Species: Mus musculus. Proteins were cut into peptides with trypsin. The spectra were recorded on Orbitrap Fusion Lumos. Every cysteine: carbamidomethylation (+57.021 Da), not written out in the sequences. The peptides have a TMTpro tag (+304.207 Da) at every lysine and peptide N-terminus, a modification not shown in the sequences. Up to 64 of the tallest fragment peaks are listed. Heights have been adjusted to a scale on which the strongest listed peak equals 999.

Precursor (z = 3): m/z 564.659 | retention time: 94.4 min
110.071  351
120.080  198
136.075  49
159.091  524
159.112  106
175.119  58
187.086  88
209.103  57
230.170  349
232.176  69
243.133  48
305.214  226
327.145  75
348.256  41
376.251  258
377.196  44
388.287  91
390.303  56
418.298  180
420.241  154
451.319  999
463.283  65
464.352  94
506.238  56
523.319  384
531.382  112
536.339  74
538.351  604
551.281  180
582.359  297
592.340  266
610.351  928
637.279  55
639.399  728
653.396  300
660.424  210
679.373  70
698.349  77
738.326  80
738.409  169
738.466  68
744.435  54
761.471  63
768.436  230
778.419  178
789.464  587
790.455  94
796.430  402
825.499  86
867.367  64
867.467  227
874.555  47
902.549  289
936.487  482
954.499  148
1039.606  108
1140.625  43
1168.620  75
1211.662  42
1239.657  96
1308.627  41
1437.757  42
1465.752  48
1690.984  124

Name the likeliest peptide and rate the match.
AFSWASVTSK (near certain)

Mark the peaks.
- immonium F, 120.080
- immonium W, 159.091
- cleaved tag, 305.214
- a1+, 348.256
- b1+, 376.251
- y1+, 451.319
- b2+, 523.319
- y2+, 538.351
- a3+, 582.359
- b3-H2O+, 592.340
- b3+, 610.351
- y3+, 639.399
- y4+, 738.466
- a4+, 768.436
- b4-H2O+, 778.419
- b4+, 796.430
- y5+, 825.499
- b5+, 867.467
- b6-H2O+, 936.487
- b6+, 954.499

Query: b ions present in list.
b1, b2, b3, b4, b5 and b6.

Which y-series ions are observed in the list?
y1, y2, y3, y4 and y5.

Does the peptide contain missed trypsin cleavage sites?
Missed sites: 0.

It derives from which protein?
Ras GTPase-activating protein-binding protein 2 (G3bp2, P97379), residues 243 to 252.